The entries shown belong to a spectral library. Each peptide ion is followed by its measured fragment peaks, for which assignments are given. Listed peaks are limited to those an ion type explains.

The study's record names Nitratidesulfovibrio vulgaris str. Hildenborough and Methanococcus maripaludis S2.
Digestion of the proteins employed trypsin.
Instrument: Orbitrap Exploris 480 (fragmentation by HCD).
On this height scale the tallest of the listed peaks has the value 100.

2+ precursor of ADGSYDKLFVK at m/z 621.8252
120.081	61	F immonium
129.103	66	y_1-18
130.087	53	y_1-17
136.076	28	Y immonium
147.113	100	y_1
159.077	40	a_2
187.072	55	b_2
244.094	25	b_3
246.182	35	y_2
331.125	15	b_4
375.238	21	y_6^2
393.253	23	y_3
488.324	22	y_4-18
506.333	14	y_4
528.795	19	y_9^2
634.431	14	y_5
749.457	24	y_6
912.513	18	y_7
Probability correct: 0.99

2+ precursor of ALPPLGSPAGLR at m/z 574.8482
143.119	2	internal-LG-28
157.134	4	a_2
171.113	2	internal-LG
175.120	4	y_1
183.150	3	internal-LP-28
185.129	2	b_2
211.145	2	internal-LP
308.198	1	internal-LPP
355.198	1	internal-PLGS
434.258	19	y_9^2
473.781	2	y_10-18^2
482.784	100	y_10^2
513.317	3	y_5
600.352	1	y_6
657.372	9	y_7
770.460	6	y_8
867.509	18	y_9
964.564	5	y_10
Probability correct: 0.99

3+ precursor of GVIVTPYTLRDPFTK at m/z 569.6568
120.081	8	F immonium
129.102	78	a_2
130.086	6	y_1-17
136.076	4	Y immonium
147.113	12	y_1
157.097	26	b_2
171.113	4	internal-TP-28
173.128	8	internal-VT-28
185.165	31	internal-VI-28
199.109	3	internal-TP
201.124	10	internal-VT
213.160	23	internal-VI
230.150	4	y_2-18
233.129	6	internal-PY-28
245.130	2	internal-PF
248.161	21	y_2
261.123	3	internal-PY
270.182	28	b_3
314.207	6	internal-IVT
346.176	4	internal-PFT
362.173	2	internal-TPY
369.252	2	b_4
395.229	3	y_3
474.272	6	y_4-18
492.283	87	y_4
610.331	5	y_10-18^2
610.824	5	y_10-17^2
619.334	100	y_10^2
631.359	5	internal-PYTLR
660.850	7	y_11-18^2
669.858	87	y_11^2
710.389	9	y_12-18^2
719.393	38	y_12^2
746.385	29	y_6-17
763.409	3	y_6
766.931	3	y_13-18^2
767.432	3	y_13-18^2 iso1
775.935	17	y_13^2
876.502	5	y_7
977.546	11	y_8
1140.603	9	y_9
1237.660	32	y_10
1338.718	6	y_11
Probability correct: 0.99

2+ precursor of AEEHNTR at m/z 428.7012
173.094	50	a_2
175.121	88	y_1
201.088	56	b_2
264.139	41	y_4^2
319.655	43	y_5-18^2
328.662	48	y_5^2
384.178	61	y_6-18^2
390.214	61	y_3
393.182	49	y_6^2
420.195	51	prec-17^2
527.274	76	y_4
656.318	100	y_5
Probability correct: 0.99

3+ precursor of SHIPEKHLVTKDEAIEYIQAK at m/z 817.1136
110.072	5	H immonium
129.103	9	y_1-18
147.113	4	y_1
197.104	4	a_2
218.151	6	y_2
225.099	87	b_2
251.151	3	internal-HI
320.174	3	b_3-18
338.184	64	b_3
346.210	9	y_3
459.294	5	y_4
471.763	3	b_8^2
521.299	5	b_9^2
605.344	6	internal-PEKHL
622.358	5	y_5
635.870	5	b_11^2
693.384	4	b_12^2
704.417	9	internal-PEKHLV
704.873	3	y_12^2
751.401	9	y_6
793.421	5	b_14^2
811.432	10	prec-17^3
849.960	4	b_15^2
864.485	6	y_7
879.484	5	y_15^2
914.490	5	b_16^2
935.525	6	y_8
943.528	7	y_16^2
996.019	7	b_17^2
1041.581	5	b_9
1047.573	6	y_18-18^2
1052.567	4	b_18^2
1056.579	100	y_18^2
1064.569	6	y_9
1113.120	25	y_19^2
1179.593	15	y_10
1408.742	10	y_12
1507.794	4	y_13
Probability correct: 0.99